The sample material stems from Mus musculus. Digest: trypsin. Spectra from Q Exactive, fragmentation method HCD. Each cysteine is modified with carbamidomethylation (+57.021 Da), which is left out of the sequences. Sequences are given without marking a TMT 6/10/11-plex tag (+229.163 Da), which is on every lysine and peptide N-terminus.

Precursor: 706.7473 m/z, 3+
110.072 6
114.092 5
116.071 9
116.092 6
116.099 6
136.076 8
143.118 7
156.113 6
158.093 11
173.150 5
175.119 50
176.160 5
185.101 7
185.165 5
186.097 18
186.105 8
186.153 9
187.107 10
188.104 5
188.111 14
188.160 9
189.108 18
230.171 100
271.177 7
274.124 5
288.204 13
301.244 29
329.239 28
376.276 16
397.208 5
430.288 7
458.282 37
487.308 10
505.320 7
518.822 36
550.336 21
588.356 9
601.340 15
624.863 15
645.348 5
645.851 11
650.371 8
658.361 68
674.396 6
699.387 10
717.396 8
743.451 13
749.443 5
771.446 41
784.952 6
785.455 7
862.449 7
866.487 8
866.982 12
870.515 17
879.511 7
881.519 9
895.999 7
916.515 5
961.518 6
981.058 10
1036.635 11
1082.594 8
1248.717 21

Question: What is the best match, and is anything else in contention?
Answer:
#1 VEE[Methyl]GIVPDKEYVLR, probability 90%

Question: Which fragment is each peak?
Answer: immonium Y = 136.076; y1-NH3 = 158.093; y1 = 175.119; tag ion = 230.171; y2-NH3 = 271.177; y2 = 288.204; a1 = 301.244; b1 = 329.239; a2 = 430.288; b2 = 458.282; int(KE) = 487.308; y6(2+) = 518.822; y4 = 550.336; b3 = 601.340; y8(2+) = 624.863; int(KEY) = 650.371; b4 = 658.361; y9(2+) = 674.396; int(PDKE) = 699.387; a5 = 743.451; int(KEYV) = 749.443; b5 = 771.446; b10(2+) = 784.952; b10(2+) 13C = 785.455; int(PDKEY) = 862.449; b11(2+) = 866.487; b11(2+) 13C = 866.982; b6 = 870.515; int(PDKEYV) = 961.518; y6 = 1036.635; b8 = 1082.594; y8 = 1248.717

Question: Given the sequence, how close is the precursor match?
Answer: The theoretical value, m/z 706.7452, yields a relative error of +3.0 ppm.

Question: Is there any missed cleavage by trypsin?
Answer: It contains 1, located after K9.

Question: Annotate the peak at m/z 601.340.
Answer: That's b3 at m/z 601.340, in other words the first 3 residues (VEE), charge 1+.